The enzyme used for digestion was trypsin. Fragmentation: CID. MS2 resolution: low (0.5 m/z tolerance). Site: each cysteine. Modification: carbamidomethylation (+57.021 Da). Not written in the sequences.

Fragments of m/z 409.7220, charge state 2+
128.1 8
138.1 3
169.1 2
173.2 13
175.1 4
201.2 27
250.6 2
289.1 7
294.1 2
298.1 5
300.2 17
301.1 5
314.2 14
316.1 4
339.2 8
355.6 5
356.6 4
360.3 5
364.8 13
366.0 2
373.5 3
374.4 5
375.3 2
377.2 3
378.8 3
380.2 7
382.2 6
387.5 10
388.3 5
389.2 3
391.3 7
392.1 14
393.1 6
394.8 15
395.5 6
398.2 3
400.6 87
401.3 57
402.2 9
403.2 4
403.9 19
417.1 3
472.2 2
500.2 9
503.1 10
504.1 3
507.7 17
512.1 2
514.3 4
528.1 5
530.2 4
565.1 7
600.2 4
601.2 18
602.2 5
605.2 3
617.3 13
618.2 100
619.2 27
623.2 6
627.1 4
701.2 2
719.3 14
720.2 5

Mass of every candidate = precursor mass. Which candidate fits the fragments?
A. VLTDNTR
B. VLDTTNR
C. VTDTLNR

VTDTLNR, candidate C.

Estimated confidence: 99%
Fragment ions: 173.2 a2 | 175.1 y1 | 201.2 b2 | 289.1 y2 | 298.1 b3-H2O | 316.1 b3 | 400.6 precursor-H2O++ | 402.2 y3 | 417.1 b4 | 503.1 y4 | 504.1 y4 iso1 | 530.2 b5 | 600.2 y5-H2O | 601.2 y5-NH3 | 602.2 y5-NH3 iso1 | 618.2 y5 | 619.2 y5 iso1 | 719.3 y6 | 720.2 y6 iso1